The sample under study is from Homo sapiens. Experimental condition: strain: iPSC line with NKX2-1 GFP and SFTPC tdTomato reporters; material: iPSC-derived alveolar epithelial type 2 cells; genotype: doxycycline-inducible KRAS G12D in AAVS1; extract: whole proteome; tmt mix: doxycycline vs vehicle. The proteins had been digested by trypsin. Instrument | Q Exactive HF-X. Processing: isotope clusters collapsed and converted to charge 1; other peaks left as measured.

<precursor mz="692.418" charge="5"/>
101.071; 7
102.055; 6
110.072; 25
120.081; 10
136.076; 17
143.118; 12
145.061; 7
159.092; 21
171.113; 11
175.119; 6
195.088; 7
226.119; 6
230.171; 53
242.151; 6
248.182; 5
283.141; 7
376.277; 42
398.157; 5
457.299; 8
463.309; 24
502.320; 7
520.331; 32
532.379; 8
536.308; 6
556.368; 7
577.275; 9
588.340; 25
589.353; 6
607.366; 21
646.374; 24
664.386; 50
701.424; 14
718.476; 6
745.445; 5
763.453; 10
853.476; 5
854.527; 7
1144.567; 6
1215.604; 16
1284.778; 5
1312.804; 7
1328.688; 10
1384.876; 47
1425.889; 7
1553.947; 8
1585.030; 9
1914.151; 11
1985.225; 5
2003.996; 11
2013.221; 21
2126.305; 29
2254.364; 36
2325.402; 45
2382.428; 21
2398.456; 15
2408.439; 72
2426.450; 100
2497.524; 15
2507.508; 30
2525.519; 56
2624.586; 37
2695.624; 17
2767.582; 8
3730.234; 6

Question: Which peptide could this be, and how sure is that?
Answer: (tmt)-GGIMLPEK(tmt)SQGK(tmt)VLQATVVAVGSGSK(tmt) [99%]

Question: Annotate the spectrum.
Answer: y1 376.277 | y2 463.309 | y3 520.331 | y4 607.366 | y5 664.386 | y6 763.453 | b3 457.299 | b4 588.340 | b5 701.424 | b8 1284.778 | b12 1914.151 | b13 2013.221 | b14 2126.305 | b15 2254.364 | b16 2325.402 | b17 2426.450 | b18 2525.519 | b19 2624.586 | b19^2 1312.804 | b20 2695.624 | y3-18 502.320 | y4-18 589.353 | y5-18 646.374 | y6-18 745.445 | b17-18 2408.439 | b18-18 2507.508 | a13 1985.225 | a17 2398.456 | a18 2497.524 | GI-28 internal 143.118 | GS internal 145.061 | GI internal 171.113 | LQ internal 242.151 | imm. Q 101.071 | imm. E 102.055 | tag ion 230.171